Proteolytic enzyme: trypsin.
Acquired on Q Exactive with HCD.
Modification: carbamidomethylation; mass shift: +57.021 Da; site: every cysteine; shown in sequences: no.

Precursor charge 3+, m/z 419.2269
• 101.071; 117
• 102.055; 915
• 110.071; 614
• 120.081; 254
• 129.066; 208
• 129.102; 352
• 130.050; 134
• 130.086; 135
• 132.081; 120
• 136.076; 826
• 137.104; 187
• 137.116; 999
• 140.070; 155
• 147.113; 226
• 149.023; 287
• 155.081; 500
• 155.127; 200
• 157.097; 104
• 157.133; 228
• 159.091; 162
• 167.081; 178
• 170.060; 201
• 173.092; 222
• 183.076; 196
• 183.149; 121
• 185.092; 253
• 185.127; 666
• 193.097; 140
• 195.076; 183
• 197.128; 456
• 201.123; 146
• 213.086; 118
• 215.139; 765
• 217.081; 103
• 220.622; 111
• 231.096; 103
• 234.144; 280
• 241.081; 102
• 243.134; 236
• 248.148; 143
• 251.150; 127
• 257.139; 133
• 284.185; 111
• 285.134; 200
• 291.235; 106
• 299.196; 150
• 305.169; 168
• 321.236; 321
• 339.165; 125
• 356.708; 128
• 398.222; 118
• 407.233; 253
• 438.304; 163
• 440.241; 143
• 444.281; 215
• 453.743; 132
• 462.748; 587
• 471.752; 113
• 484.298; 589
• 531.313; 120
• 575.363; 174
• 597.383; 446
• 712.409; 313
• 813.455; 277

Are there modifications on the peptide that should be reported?
Yes, the peptide bears a heavy SILAC label on K9 and a heavy SILAC label on R10.

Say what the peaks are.
185.127 = y1, 321.236 = y2, 484.298 = y3, 597.383 = y4, 299.196 = y4 2+, 712.409 = y5, 356.708 = y5 2+, 813.455 = y6, 407.233 = y6 2+, 471.752 = y7 2+, 398.222 = y6-H2O 2+, 462.748 = y7-H2O 2+, 183.076 = b2-H2O, 102.055 = a1, 173.092 = a2, 136.076 = imm. Y

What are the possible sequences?
EALETDLYK(+8)R(+10)
Chance of being right: 99%

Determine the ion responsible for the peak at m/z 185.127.
m/z 185.127 = y1; the last residue (R), charge 1+.